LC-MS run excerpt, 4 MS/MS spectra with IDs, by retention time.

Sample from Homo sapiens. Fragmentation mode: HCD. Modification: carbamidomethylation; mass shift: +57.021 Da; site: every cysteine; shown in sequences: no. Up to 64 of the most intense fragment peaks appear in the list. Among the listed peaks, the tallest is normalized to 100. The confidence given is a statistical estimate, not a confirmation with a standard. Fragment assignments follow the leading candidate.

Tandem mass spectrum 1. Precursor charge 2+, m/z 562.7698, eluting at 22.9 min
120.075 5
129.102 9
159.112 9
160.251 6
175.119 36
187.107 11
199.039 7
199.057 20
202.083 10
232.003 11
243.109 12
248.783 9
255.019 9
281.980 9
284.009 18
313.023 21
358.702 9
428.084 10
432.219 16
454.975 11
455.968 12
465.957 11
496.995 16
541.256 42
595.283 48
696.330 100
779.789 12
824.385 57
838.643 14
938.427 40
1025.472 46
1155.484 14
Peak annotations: y1+ 175.119 | y3+ 432.219 | y4+ 595.283 | y5+ 696.330 | y6+ 824.385 | y7+ 938.427 | y8+ 1025.472 | b2+ 187.107 | a2+ 159.112 | int(SN) 202.083 | int(NQ) 243.109
Top candidate: VSNQTYQER, high, 99%
Matched intensity: 58%
Bond coverage: 7 of 8

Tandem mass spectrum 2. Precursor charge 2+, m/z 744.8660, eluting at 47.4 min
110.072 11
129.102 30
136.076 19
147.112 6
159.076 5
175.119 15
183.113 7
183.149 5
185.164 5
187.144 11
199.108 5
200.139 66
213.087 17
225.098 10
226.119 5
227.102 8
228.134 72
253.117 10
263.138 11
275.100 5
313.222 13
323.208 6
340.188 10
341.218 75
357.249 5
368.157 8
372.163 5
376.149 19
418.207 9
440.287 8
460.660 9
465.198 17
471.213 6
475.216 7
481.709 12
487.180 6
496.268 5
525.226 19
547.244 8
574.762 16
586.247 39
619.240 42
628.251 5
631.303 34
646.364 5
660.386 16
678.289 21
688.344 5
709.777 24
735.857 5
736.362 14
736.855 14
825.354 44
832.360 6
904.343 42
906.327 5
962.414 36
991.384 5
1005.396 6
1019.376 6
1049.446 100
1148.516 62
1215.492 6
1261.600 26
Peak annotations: y1+ 175.119 | y3+ 418.207 | y4+ 547.244 | y5+ 678.289 | y6+ 825.354 | y7+ 962.414 | y7++ 481.709 | y8+ 1049.446 | y8++ 525.226 | y9+ 1148.516 | y9++ 574.762 | y10+ 1261.600 | y10++ 631.303 | b2+ 228.134 | b3+ 341.218 | b4+ 440.287 | b3-H2O+ 323.208 | b6-H2O+ 646.364 | a2+ 200.139 | a3+ 313.222 | precursor-H2O++ 735.857 | int(SH) 225.098 | int(SHF) 372.163 | imm. H 110.072
Top candidate: NLLVSHFMENER, high, 99%
Matched intensity: 59%
Bond coverage: 9 of 11

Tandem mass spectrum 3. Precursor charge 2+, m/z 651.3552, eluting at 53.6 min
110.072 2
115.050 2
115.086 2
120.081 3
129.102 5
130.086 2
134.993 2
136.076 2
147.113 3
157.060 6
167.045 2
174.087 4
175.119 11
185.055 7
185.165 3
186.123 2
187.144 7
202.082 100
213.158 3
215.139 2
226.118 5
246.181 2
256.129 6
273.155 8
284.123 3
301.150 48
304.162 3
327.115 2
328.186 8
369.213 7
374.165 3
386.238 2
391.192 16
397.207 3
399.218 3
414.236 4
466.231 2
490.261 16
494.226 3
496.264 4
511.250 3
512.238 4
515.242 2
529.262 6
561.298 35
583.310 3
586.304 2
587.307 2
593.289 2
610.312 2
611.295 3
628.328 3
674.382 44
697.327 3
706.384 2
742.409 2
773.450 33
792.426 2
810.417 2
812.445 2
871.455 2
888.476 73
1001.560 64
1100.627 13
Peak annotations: y1+ 175.119 | y2+ 304.162 | y3+ 391.192 | y4+ 490.261 | y5+ 561.298 | y6+ 674.382 | y7+ 773.450 | y8+ 888.476 | y9+ 1001.560 | y10+ 1100.627 | b2+ 202.082 | b3+ 301.150 | b4+ 414.236 | b5+ 529.262 | b6+ 628.328 | b8+ 812.445 | y3-NH3+ 374.165 | y8-NH3+ 871.455 | b2-NH3+ 185.055 | b3-NH3+ 284.123 | b4-NH3+ 397.207 | b5-H2O+ 511.250 | b5-NH3+ 512.238 | a2+ 174.087 | a3+ 273.155 | a4+ 386.238 | int(VL-CO) 185.165 | int(VL) 213.158 | int(VLD) 328.186
Top candidate: SNVLDVLAVSER, high, 99%
Matched intensity: 83%
Bond coverage: 10 of 11

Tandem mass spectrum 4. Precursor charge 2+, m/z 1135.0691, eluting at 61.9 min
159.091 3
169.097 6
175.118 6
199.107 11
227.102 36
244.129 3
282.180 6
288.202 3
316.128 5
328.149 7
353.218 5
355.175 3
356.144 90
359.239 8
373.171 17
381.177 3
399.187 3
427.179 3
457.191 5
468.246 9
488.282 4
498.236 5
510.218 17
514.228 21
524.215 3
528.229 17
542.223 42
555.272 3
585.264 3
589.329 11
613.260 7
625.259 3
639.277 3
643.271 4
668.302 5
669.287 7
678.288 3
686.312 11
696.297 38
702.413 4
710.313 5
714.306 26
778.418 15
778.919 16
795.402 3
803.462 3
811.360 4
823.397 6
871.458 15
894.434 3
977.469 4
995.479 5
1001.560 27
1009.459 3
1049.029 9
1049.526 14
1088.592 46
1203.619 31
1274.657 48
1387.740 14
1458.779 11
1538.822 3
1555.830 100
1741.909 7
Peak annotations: y1+ 175.118 | y2+ 288.202 | y3+ 359.239 | y4+ 488.282 | y5+ 589.329 | y6+ 702.413 | y7+ 803.462 | y9+ 1001.560 | y10+ 1088.592 | y11+ 1203.619 | y12+ 1274.657 | y13+ 1387.740 | y14+ 1458.779 | y15+ 1555.830 | y15++ 778.418 | y16+ 1741.909 | y16++ 871.458 | y19++ 1049.029 | b4+ 399.187 | b5+ 528.229 | b6+ 714.306 | b7+ 811.360 | b9+ 995.479 | b4-H2O+ 381.177 | b5-H2O+ 510.218 | b6-H2O+ 696.297 | b9-H2O+ 977.469 | a6+ 686.312 | int(PA) 169.097 | int(TP) 199.107 | int(PE) 227.102 | int(PAL) 282.180 | int(EW) 316.128 | int(TPE) 328.149 | int(PALA) 353.218 | int(WPA) 355.175 | int(PEE) 356.144 | int(TPEE) 457.191 | int(PALAD) 468.246 | int(PEEW) 542.223 | int(PEEWP) 639.277 | int(PEEWPA) 710.313 | imm. W 159.091 | y15++ isotope 778.919 | y19++ isotope 1049.526
Top candidate: ATPEEWPALADSPTTLTEALR, high, 99%
Matched intensity: 88%
Bond coverage: 17 of 20